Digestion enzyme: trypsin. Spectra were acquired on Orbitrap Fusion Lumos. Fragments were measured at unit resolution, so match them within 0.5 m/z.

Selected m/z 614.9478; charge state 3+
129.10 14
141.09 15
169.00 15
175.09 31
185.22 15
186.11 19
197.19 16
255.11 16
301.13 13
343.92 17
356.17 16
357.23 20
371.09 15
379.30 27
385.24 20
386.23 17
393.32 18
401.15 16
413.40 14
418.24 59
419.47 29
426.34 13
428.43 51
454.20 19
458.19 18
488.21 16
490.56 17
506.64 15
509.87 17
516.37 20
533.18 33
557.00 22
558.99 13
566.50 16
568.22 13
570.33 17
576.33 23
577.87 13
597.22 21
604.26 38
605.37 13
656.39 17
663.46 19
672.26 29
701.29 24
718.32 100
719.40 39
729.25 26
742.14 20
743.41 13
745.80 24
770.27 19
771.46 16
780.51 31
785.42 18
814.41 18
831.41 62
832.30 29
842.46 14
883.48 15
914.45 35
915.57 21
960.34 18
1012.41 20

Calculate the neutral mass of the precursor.
Result 1841.822 Da; calc: (m/z − 1.00728) × 3.

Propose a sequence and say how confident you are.
ANS(ph)FRNIELNADNER
Confidence in the match: confident

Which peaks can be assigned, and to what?
175.09 -> y1, 418.24 -> y3, 533.18 -> y4, 604.26 -> y5, 718.32 -> y6, 831.41 -> y7, 960.34 -> y8, 745.80 -> y12^2+, 186.11 -> b2, 770.27 -> b6, 883.48 -> b7, 1012.41 -> b8, 506.64 -> b8^2+, 401.15 -> y3-17, 701.29 -> y6-17, 814.41 -> y7-17, 780.51 -> y13-98^2+, 255.11 -> b3-98, 785.42 -> b7-98, 393.32 -> b7-98^2+, 914.45 -> b8-98, 672.26 -> y11^2+ or b6-98, 605.37 -> y5 isotope, 719.40 -> y6 isotope, 832.30 -> y7 isotope, 915.57 -> b8-98 isotope

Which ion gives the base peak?
Assignment for m/z 718.32: y6, i.e. the last 6 residues (NADNER), charge 1+.

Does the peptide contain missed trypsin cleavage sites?
The number of missed sites is 1: after R5.

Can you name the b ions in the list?
b2, b6, b7 and b8.